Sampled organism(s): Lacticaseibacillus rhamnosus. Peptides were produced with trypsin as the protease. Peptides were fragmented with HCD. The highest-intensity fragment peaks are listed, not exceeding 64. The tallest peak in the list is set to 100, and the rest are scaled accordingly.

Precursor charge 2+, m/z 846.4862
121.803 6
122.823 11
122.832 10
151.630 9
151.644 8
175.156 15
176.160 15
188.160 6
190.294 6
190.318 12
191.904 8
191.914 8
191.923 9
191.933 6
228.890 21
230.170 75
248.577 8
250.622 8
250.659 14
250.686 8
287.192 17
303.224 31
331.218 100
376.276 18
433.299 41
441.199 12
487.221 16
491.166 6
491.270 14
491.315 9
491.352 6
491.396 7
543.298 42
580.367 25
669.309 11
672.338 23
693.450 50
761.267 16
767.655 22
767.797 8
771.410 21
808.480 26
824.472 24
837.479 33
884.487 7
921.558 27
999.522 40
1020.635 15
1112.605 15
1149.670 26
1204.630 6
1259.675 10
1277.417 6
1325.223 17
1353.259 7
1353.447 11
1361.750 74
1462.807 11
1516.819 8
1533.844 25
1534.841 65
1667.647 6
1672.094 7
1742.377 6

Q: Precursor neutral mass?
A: The expression (m/z − 1.00728) × 2 evaluates to 1690.958 Da.

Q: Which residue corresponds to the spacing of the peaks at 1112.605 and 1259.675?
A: The gap equals 147.070 and corresponds to phenylalanine (F), which has a residue mass of 147.068.

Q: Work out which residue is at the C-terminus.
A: Lysine, K.

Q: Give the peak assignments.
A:
* 376.28 = y1 +K(tmt)
* 433.30 = y2 +G
* 580.37 = y3 +F
* 693.45 = y4 +L
* 808.48 = y5 +D
* 921.56 = y6 +I
* 1020.64 = y7 +V
* 1149.67 = y8 +E
* 1361.75 = y10 +PD
* 331.22 = b1 +(tmt)-T
* 543.30 = b3 +PD
* 672.34 = b4 +E
* 771.41 = b5 +V
* 884.49 = b6 +I
* 999.52 = b7 +D
* 1112.61 = b8 +L
* 1259.68 = b9 +F
* 303.22 = a1
* 837.48 = p-H2O(2+)
* 441.20 = internal PDEV
* 669.31 = internal PDEVID
* 230.17 = tag ion

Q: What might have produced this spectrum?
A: (tmt)-TPDEVIDLFGK(tmt) (near certain, 99%)

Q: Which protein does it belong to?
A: PTS fructose transporter subunit IIC (BWR10_06485, A0A179X3F8), residues 138 to 148 (not unique: other genes encoding it, 3).

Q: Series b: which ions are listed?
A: b1, b3, b4, b5, b6, b7, b8 and b9.